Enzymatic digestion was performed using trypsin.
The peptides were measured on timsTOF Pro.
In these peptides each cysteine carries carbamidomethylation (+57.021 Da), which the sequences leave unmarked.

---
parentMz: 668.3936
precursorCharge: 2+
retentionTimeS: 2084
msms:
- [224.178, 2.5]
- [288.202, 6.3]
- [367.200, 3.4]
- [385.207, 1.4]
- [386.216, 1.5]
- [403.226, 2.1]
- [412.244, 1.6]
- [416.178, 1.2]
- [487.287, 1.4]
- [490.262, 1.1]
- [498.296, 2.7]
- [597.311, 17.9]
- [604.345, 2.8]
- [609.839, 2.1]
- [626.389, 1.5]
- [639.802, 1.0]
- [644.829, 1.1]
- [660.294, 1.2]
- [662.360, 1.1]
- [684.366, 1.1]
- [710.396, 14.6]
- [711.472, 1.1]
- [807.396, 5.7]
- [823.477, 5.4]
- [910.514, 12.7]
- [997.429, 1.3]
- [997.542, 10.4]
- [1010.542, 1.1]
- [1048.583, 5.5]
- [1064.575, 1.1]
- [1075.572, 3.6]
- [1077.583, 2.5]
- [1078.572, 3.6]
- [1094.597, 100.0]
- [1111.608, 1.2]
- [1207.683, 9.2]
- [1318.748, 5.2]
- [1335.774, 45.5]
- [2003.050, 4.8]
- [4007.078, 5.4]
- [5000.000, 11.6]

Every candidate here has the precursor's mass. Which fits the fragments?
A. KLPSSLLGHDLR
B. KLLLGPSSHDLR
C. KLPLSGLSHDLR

Which one? A, KLPSSLLGHDLR. b and y ions matched: 13 for A, 6 for B and 7 for C.

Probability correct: 99%
Peak identities: 288.202 [y2], 403.226 [y3], 597.311 [y5], 710.396 [y6], 823.477 [y7], 412.244 [y7^2], 910.514 [y8], 997.542 [y9], 1094.597 [y10], 1207.683 [y11], 604.345 [y11^2], 626.389 [b6], 1048.583 [b10], 1077.583 [y10-NH3], 224.178 [b2-H2O], 1335.774 [p], 385.207 [int. LPSS], 498.296 [int. PSSLL]